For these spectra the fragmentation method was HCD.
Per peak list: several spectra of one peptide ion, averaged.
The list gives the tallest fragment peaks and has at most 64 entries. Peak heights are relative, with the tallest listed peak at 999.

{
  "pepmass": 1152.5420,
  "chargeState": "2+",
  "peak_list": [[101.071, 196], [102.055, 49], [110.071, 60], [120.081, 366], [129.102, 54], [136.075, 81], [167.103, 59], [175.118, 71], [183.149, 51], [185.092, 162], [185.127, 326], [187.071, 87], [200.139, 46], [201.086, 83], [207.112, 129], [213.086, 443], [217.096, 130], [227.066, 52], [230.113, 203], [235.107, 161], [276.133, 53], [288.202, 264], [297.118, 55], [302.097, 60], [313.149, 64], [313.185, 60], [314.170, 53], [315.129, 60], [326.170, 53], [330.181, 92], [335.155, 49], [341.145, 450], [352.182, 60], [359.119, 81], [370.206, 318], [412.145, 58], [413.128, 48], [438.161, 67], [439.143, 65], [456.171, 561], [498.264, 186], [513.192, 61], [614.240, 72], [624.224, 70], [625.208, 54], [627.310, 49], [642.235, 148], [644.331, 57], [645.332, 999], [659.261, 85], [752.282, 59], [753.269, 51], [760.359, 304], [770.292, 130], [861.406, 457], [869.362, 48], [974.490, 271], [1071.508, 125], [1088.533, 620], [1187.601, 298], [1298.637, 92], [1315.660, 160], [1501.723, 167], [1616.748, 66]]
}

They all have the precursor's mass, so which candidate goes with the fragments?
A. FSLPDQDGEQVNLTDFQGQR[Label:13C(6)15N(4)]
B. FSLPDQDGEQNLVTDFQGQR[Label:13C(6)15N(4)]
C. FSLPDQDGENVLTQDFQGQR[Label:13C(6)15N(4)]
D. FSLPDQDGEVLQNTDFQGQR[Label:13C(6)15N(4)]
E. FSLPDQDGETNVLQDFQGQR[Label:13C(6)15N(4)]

FSLPDQDGEQVNLTDFQGQR[Label:13C(6)15N(4)], candidate A. b and y ion matches: 14 for A, 12 for B, 10 for C, 12 for D and 10 for E.

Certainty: 0.99
Interpreted peaks:
- 101.07: Imm-Q
- 102.06: Imm-E
- 120.08: Imm-F
- 185.09: int PD-CO
- 185.13: y1
- 187.07: int GE
- 207.11: a2
- 213.09: int PD
- 217.10: b2-H2O
- 235.11: b2
- 276.13: int FQ
- 297.12: int GEQ-H2O
- 302.10: int DGE
- 313.19: y2
- 315.13: int GEQ
- 326.17: int LPD
- 330.18: b3-H2O
- 341.15: int PDQ
- 359.12: int DQD
- 370.21: y3
- 456.17: int PDQD
- 498.26: y4
- 513.19: int PDQDG
- 642.24: int PDQDGE
- 645.33: y5
- 760.36: y6
- 861.41: y7
- 974.49: y8
- 1071.51: y9-NH3
- 1088.53: y9
- 1187.60: y10
- 1298.64: y11-NH3
- 1315.66: y11
- 1501.72: y13
- 1616.75: y14